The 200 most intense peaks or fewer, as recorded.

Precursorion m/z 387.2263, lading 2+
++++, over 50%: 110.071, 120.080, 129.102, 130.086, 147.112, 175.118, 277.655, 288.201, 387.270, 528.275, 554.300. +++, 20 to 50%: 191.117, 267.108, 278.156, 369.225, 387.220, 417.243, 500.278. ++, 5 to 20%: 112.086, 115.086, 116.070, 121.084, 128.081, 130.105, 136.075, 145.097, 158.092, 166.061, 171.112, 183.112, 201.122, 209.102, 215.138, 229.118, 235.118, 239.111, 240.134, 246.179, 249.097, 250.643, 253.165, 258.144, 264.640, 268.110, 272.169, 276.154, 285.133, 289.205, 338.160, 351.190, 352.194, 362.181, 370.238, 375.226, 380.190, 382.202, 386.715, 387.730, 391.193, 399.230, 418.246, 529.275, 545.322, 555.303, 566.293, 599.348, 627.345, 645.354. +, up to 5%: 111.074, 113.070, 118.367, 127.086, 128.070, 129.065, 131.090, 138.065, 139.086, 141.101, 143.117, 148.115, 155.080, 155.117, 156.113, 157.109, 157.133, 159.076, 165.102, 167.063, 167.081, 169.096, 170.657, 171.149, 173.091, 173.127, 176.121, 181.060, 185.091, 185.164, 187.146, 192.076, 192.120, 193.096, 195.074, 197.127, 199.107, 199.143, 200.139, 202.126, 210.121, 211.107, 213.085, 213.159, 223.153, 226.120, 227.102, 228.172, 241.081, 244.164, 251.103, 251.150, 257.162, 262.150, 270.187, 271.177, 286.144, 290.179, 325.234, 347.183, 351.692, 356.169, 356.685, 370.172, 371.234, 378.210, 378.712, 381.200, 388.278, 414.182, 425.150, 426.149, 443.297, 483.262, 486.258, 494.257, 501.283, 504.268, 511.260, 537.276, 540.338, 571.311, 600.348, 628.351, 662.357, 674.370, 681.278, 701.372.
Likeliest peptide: KAAQEVK
Match probability: 0.90
Next best: KAAQVEK - 0.10
More than one sequence is compatible with the scan.
Calculated monoisotopic mass: 772.4443 Da
Bond coverage: 6 of 6
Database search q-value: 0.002
Species: Homo sapiens
Neutral mass: 772.438 Da
Specificity: one end was not made by the enzyme
Assigned peaks (first sequence):
* 129.102 = y1-H2O
* 130.086 = y1-NH3
* 130.105 = y1-H2O iso1
* 131.090 = y1-NH3 iso1
* 147.112 = y1
* 148.115 = y1 iso1
* 183.112 = b2-NH3
* 191.117 = b4-H2O 2+
* 200.139 = b2
* 228.172 = y2-H2O
* 246.179 = y2
* 253.165 = b3-H2O
* 264.640 = b5 2+
* 271.177 = b3
* 375.226 = y3
* 382.202 = b4-NH3
* 399.230 = b4
* 486.258 = y4-NH3
* 500.278 = a5
* 501.283 = a5 iso1
* 528.275 = b5
* 529.275 = b5 iso1
* 599.348 = a6
* 600.348 = a6 iso1
* 627.345 = b6
* 628.351 = b6 iso1
* 645.354 = y6

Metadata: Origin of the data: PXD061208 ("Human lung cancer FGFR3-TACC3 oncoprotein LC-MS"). organism=Homo sapiens. Enzyme used for proteolysis: trypsin. MS/MS on Orbitrap Exploris 480, fragmentation by HCD.